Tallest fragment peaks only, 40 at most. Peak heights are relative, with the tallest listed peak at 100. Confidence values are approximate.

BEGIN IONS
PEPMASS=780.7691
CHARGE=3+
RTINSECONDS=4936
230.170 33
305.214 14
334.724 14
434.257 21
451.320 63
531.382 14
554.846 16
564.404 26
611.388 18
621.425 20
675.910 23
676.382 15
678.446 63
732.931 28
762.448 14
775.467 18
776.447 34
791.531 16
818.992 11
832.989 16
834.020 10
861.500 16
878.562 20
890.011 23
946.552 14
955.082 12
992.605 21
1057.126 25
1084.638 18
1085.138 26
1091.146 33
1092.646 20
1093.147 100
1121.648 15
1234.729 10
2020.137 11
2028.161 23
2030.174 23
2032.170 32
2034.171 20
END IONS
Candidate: [TMTpro]-IIHLTDDSFDTDVLK[TMTpro], 90%
Chemical formula: C93[13C]14H172N20[15N]4O33 | Monoisotopic mass: 2339.2870 Da | Precursor error: -0.6 ppm | Explained intensity: 14% | Cleavages seen: 4 of 14 | Order taken from the database: I1-I2, L4-V13
Fragment annotation: [(305.214, "cleaved tag"), (334.724, "b3++"), (451.320, "y1+"), (531.382, "b2+"), (564.404, "y2+")]
Apparently also in the isolation window: [TMTpro]-ELEK[TMTpro]LENSLGGIK[TMTpro], charge 3, m/z 781.48; its peaks: y3+ 621.425, b3+ 676.382, y4+ 678.446, y5+ 791.531, y6+ 878.562, y7+ 992.605, y8+ 1121.648, y9+ 1234.729

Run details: The peptides result from digestion with trypsin. MS/MS acquired on Orbitrap Fusion Lumos.